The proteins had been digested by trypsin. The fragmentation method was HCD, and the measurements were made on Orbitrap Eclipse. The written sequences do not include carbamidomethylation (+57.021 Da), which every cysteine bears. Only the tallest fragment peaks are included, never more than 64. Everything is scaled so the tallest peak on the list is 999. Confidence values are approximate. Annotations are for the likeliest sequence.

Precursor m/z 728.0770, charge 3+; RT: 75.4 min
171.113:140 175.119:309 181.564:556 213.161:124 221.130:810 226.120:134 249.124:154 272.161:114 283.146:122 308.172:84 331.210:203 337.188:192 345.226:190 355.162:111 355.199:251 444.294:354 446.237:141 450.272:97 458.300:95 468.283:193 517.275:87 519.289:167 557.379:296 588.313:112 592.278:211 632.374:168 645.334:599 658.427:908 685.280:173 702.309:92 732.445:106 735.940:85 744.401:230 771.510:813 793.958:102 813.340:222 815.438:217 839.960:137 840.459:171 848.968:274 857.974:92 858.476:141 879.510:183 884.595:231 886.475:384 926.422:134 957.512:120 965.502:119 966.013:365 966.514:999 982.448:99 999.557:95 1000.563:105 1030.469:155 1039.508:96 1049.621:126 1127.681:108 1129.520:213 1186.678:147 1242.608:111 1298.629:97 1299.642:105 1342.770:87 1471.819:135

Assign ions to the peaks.
175.119	y1
345.226	y2
444.294	y3
557.379	y4
658.427	y5
771.510	y6
884.595	y7
1127.681	y9
1342.770	y11
1471.819	y12
848.968	y14++
171.113	b2
272.161	b3
1298.629	b12
839.960	y14-H2O++
355.199	b4-H2O
468.283	b5-H2O
355.162	int. PQE
685.280	int. PQEQSD
840.459	y14-H2O++ M+1
1299.642	b12 M+1

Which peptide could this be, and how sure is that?
AVTTLPQEQSDQILTLVK(+42.01)R
Posterior probability: 99%
Alternative assignments: nothing close

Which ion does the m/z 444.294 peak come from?
The identity of the m/z 444.294 peak is y3: the last 3 residues (VKR), charge 1+.

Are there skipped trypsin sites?
None were missed.

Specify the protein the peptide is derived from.
Protein SLA2 (SLA2, P33338), residues 664 to 682.

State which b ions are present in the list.
b2, b3 and b12.